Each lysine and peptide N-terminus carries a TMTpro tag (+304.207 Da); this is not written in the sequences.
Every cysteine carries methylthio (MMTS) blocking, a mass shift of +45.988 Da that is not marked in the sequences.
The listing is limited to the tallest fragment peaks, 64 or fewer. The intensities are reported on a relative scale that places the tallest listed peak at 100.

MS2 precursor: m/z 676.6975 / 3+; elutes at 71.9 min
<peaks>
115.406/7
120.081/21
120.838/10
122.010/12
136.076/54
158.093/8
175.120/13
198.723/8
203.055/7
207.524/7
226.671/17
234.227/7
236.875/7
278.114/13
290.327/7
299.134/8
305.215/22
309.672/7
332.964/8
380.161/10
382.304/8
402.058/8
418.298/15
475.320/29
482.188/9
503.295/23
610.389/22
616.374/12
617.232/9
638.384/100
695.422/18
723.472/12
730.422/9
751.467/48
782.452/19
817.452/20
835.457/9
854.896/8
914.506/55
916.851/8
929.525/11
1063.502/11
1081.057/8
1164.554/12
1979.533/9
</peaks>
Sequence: LGYILTCPSNLGTGLR
ID confidence: confident
Close rivals: none found
Formula: C83[13C]7H151N21[15N]2O25S2
Monoisotopic mass: 2027.0868 Da
Precursor mass error: -8.0 ppm
Intensity explained: 63%
Bond coverage: 12 of 15
Peak assignments:
638.384,b3
914.506,y9
136.076,imm Y
751.467,b4
475.320,b2
503.295,y5
610.389,a3
305.215,whole tag
817.452,y8
418.298,b1
175.120,y1
723.472,a4
616.374,y6
1164.554,y11
1063.502,y10
730.422,y7
158.093,y1-NH3
299.134,PSN internal

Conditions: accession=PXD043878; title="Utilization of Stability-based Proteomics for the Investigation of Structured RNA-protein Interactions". The sample under study is from Homo sapiens. Conditions of this sample: strain: LNCaP; material: nuclear lysate. Enzymatic digestion was performed using trypsin. Fragmentation by HCD; spectra measured on Orbitrap Exploris 480.